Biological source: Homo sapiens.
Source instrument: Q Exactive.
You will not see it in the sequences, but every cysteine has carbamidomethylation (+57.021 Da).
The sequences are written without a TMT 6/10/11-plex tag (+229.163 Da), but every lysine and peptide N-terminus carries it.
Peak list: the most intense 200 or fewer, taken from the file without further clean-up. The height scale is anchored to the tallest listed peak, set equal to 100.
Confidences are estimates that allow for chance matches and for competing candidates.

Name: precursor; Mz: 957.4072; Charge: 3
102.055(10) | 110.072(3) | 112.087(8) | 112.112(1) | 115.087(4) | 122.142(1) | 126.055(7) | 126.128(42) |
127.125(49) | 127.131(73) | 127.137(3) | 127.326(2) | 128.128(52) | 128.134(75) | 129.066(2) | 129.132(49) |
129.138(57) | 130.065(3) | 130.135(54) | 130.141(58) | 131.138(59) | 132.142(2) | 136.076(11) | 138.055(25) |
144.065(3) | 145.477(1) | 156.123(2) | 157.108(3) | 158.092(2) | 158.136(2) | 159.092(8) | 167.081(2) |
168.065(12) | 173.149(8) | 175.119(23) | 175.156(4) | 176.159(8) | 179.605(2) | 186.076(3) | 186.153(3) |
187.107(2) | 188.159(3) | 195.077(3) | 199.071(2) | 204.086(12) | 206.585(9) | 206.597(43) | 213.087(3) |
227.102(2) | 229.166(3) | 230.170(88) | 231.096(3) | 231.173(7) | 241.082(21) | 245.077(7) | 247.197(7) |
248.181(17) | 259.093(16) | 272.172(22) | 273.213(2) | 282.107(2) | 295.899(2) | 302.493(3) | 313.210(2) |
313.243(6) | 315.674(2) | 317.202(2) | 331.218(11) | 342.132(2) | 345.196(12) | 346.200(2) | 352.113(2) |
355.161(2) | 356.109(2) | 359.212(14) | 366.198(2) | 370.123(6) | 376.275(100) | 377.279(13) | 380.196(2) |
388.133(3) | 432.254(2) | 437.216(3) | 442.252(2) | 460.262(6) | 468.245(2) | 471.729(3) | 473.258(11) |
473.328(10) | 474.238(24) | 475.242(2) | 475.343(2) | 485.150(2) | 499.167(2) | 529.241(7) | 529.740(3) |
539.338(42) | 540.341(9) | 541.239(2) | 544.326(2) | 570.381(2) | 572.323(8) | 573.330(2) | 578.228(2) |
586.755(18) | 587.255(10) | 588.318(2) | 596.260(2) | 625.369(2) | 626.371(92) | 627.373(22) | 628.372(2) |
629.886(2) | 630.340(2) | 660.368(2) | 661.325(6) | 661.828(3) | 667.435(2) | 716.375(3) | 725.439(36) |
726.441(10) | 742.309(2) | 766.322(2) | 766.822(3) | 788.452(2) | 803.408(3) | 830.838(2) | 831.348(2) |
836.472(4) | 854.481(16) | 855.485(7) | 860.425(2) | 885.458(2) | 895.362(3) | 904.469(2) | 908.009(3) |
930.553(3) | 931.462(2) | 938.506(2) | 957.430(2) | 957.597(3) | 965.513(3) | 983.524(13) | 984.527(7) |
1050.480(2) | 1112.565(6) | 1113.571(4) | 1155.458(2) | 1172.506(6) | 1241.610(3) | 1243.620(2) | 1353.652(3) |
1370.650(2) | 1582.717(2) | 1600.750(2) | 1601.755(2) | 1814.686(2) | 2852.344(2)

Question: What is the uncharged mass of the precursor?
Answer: By the relation M = (m/z − 1.00728) × 3, M is 2869.200 Da.

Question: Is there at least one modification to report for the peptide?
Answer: Yep: phosphorylation on S6.

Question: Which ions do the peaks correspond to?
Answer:
ion	m/z
y1 +K	376.275
y2 +Y	539.338
y3 +S	626.371
y4 +V	725.439
y5 +E	854.481
y6 +E	983.524
y7 +E	1112.565
y8 +E	1241.610
y9 +E	1370.650
y11 +TE	1600.750
b1 +E	359.212
b2 +D	474.238
b3 +R	630.340
b3++	315.674
b4++ +E	380.196
b5++ +N	437.216
b7 +S[+79.9663]D	1155.458
b7++	578.228
y5-H2O	836.472
y6-H2O	965.513
y11-H2O	1582.717
b6-H3PO4++	471.729
b7-H3PO4++	529.241
b8-H3PO4	1172.506
b8-H3PO4++	586.755
b11-H3PO4++	766.322
b12-H3PO4++	830.838
b13-H3PO4++	895.362
a1	331.218
int(VS)	187.107
int(TE-H2O)	213.087
int(TE)	231.096
int(EE-H2O)	241.082
int(EE)	259.093
int(EEE-H2O)	370.123
int(EEE)	388.133
imm. E	102.055
imm. R-NH3	112.087
imm. Y	136.076
cleaved tag	230.170
reporter	126.128
reporter	127.125
reporter	127.131
reporter	127.137
reporter	128.128
reporter	128.134
reporter	129.132
reporter	129.138
reporter	130.135
reporter	130.141
reporter	131.138
reporter isotope	132.142
cleaved tag isotope	231.173
y1 isotope	377.279
b2 isotope	475.242
b7-H3PO4++ isotope	529.740
y2 isotope	540.341
b8-H3PO4++ isotope	587.255
y3 isotope	627.373
y3 2nd isotope	628.372
y4 isotope	726.441
b11-H3PO4++ isotope	766.822
b12-H3PO4++ isotope	831.348
y5 isotope	855.485
y6 isotope	984.527
y7 isotope	1113.571
y11 isotope	1601.755

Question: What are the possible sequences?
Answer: EDRENS[+79.9663]DDTEEEEEEVSYK - 99%

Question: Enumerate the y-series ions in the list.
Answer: y1, y2, y3, y4, y5, y6, y7, y8, y9 and y11.

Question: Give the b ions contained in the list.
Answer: b1, b2, b3, b4, b5 and b7.